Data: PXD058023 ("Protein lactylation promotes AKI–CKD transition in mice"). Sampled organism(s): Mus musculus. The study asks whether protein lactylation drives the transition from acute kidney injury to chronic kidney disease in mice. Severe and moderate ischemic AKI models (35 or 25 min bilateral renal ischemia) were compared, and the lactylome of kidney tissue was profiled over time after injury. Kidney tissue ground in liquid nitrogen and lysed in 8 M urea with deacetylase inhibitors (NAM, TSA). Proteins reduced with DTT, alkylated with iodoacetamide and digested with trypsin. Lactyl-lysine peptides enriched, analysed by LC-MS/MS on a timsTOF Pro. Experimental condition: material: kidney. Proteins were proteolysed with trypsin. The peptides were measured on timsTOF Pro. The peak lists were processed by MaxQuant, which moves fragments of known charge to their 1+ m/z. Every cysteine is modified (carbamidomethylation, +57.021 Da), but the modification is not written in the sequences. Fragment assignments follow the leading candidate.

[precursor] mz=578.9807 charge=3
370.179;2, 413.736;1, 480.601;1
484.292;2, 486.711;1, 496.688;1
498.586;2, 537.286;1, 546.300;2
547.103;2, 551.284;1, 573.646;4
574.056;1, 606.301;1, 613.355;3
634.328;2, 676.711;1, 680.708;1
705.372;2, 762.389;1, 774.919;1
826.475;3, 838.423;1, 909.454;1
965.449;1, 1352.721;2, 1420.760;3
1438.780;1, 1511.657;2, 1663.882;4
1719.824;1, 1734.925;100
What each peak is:
1734.925,precursor
1663.882,y14
826.475,y6
1420.760,y12-H2O
484.292,y4
705.372,b7
1352.721,b12
774.919,y13-H2O++
909.454,b9
1438.780,y12
606.301,b6
762.389,b8
413.736,y6++
Candidates, best first:
* APQHTAVGFK[hydroxyisobutyryl]QTVHK | 40%
Precursor neutral mass: 1733.920 Da